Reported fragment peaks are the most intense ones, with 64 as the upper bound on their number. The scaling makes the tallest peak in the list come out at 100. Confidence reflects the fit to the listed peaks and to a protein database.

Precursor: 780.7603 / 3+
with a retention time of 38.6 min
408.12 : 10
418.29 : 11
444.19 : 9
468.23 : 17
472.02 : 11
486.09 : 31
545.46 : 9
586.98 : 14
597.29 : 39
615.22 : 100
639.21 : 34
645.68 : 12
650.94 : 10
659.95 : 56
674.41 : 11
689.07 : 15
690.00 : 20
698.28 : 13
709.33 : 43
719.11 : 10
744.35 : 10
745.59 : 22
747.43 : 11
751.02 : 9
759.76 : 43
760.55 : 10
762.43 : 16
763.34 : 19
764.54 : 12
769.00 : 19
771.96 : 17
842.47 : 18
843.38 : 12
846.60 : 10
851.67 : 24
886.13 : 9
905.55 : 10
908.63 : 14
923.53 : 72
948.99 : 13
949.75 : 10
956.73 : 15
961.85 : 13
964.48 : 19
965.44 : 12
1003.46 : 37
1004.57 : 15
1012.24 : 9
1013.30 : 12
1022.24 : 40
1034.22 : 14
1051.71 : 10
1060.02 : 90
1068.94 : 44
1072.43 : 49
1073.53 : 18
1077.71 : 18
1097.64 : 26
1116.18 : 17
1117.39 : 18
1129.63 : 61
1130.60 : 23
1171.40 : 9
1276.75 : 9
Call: AIIINNPNNPTGVVYDVQTLGK (probable)
Formula: C104H170N28O33; Mass error: +4.5 ppm; Intensity explained: 38%; Bond coverage: 8 of 21; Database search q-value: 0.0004; From protein: Aminotransferase (aspC, A0A136WFX4); Organism: Anaerotignum neopropionicum; Observed mass: 2339.259 Da; Order not fixed by the main ion series: A1-N5, P7-N9, P10-V13, Y15-Q18, T19-L20
Peak labels: 418.29 (y4), 639.21 (b6), 650.94 (b13-H2O²⁺), 659.95 (b13²⁺), 689.07 (y13²⁺), 709.33 (b14²⁺), 851.67 (y16²⁺), 908.63 (y17²⁺), 923.53 (y8), 961.85 (b18²⁺), 964.48 (b9), 1003.46 (b19-H2O²⁺), 1022.24 (y19²⁺ or y9), 1060.02 (b20-H2O²⁺), 1068.94 (b20²⁺), 1097.64 (b21²⁺)

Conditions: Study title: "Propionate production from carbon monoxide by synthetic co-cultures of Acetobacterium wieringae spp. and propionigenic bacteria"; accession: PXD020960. The study covers Acetobacterium wieringae and Anaerotignum neopropionicum DSM 3847. Sample details: strain: Acetobacterium wieringae strain JM + Anaerotignum neopropionicum DSM 3847; material: cell pellet; treatment: carbon monoxide with 20 mM acetate; medium: basal medium with 1 mM formate, 0.1 g/L yeast extract, 20 mM acetate, CO/N2/CO2 (50:30:20) headspace; time: day 15; extract: SDS lysate, in-gel trypsin digest; fraction: gel slice 1. The digestion used trypsin. The instrument was LTQ Orbitrap, and the fragmentation method was CID. Fragments were measured at unit resolution, so match them within 0.5 m/z.